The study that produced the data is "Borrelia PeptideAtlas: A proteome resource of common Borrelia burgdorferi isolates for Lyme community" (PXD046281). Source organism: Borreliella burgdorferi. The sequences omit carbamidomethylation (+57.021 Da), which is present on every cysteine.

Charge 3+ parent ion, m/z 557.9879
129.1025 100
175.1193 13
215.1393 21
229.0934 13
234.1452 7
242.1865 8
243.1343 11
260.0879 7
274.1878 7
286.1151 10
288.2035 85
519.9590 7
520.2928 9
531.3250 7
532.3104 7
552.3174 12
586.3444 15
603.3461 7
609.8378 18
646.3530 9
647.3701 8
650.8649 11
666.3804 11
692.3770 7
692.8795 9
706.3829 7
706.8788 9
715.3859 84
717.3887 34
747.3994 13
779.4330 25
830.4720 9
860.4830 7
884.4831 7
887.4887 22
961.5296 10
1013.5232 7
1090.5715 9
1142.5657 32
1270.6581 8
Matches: no reliable match